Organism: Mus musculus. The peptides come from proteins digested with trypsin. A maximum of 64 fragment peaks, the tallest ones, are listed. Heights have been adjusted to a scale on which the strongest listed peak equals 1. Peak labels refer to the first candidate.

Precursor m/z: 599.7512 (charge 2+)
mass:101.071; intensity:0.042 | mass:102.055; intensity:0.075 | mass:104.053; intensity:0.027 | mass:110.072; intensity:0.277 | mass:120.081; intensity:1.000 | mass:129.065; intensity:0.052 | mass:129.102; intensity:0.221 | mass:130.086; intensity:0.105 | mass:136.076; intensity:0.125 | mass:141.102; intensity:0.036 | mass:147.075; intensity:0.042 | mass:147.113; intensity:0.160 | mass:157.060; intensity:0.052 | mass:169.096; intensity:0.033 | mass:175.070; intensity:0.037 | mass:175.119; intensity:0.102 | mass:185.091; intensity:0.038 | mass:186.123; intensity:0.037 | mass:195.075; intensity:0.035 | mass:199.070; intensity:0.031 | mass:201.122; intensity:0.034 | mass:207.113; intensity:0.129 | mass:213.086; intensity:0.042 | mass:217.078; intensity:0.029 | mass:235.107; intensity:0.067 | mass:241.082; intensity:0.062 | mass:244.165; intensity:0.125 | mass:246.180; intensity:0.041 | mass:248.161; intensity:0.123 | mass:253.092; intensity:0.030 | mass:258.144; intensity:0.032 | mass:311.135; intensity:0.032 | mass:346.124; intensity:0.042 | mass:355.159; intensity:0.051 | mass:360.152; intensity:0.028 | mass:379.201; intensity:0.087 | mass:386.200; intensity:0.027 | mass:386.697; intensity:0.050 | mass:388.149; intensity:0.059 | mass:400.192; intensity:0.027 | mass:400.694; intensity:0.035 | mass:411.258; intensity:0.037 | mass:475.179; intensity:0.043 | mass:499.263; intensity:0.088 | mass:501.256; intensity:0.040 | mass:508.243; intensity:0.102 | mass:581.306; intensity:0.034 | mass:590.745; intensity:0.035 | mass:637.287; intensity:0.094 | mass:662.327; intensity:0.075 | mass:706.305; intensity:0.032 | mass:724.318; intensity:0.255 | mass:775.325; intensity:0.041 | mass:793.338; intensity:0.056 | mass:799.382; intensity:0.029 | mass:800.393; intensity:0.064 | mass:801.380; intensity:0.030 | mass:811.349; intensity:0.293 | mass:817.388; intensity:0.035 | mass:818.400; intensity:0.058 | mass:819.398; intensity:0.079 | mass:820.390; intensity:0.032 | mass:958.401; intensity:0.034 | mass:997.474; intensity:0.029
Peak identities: 147.113 is y1 +K, 248.161 is y2 +T, 379.201 is y3 +M, 508.243 is y4 +E, 637.287 is y5 +E, 724.318 is y6 +S, 811.349 is y7 +S, 241.082 is b2 +[-17.0265]-QE, 388.149 is b3 +F, 475.179 is b4 +S, 129.102 is y1-18, 130.086 is y1-17, 706.305 is y6-18, 793.338 is y7-18, 213.086 is a2, 360.152 is a3, 590.745 is p-18^2+, 147.075 is int(SS-28), 157.060 is int(SS-18), 175.070 is int(SS), 207.113 is int(FS-28), 235.107 is int(FS), 346.124 is int(SEE), 101.071 is imm Q, 102.055 is imm E, 104.053 is imm M, 120.081 is imm F
Proposed peptide: [-17.0265]-QEFSSEEMTK
Conf.: 99%
Modified residues: cyclisation to pyroglutamate on the N-terminus
Chemical formula: C50H75N11O21S
Error: +1.6 ppm
Explained intensity: 63%
Cleavages seen: 8 of 9
Order not fixed by the main ion series: Q1-E2